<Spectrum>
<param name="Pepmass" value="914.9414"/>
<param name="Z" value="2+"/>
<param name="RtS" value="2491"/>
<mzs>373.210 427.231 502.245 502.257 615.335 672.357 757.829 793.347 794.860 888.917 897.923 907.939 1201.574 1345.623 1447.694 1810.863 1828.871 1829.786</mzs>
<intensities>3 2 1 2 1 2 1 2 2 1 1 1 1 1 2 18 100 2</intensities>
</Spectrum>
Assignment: QLGQGGSGNDTAAGLEPEK
Confidence: fairly confident
Alternative assignments: n/a
Modifications: none
Formula: C74H121N23O31
Calculated monoisotopic mass: 1827.8599 Da
Measured neutral mass: 1827.868 Da
Cleavage: one end was not made by the enzyme
Order not shown by the fragments: Q1-Q4, G6-S7, G8-A13, P17-K19
Ions assigned:
373.210: y3
502.245: y4
615.335: y5
672.357: y6
1201.574: y12
1345.623: y14
427.231: b4
1828.871: precursor

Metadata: Proteins were subjected to digestion with trypsin. The instrument used was timsTOF HT.